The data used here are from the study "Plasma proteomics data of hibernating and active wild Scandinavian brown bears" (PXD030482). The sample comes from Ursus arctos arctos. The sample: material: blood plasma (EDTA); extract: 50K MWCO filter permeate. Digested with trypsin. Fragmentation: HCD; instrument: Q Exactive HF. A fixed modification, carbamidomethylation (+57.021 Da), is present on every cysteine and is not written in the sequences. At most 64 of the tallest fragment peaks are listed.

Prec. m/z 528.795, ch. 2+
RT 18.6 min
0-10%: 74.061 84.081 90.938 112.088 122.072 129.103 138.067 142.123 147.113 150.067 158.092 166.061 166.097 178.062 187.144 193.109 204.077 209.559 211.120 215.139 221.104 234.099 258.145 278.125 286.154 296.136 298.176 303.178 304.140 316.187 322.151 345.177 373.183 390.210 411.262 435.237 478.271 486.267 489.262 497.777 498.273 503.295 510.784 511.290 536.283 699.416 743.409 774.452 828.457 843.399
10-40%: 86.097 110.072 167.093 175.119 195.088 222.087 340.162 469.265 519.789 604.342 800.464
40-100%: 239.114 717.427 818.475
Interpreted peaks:
mz,ion
239.11,b2
818.48,y8
717.43,y7
604.34,y6
110.07,imm. H
469.27,y9-H2O(2+)
800.46,y8-H2O
340.16,b3
519.79,prec-H2O(2+)
86.10,imm. L/I
175.12,y1
211.12,a2
322.15,b3-H2O
503.30,y5
390.21,y4
221.10,b2-H2O
478.27,y9(2+)
373.18,y4-NH3
187.14,internal TL-CO
158.09,y1-NH3
215.14,internal TL
435.24,b4-H2O
303.18,y3
298.18,internal TLT-H2O
74.06,a1
536.28,b5-H2O
286.15,y3-NH3
316.19,internal TLT
258.15,internal ISG
699.42,y7-H2O
486.27,y5-NH3
112.09,imm. R-NH3
Match: THTLTISGAR
Estimated probability: 99%
Modified residues: none; Intensity explained: 74%; Neutral mass: 1055.575 Da; Termini: one end was not made by the enzyme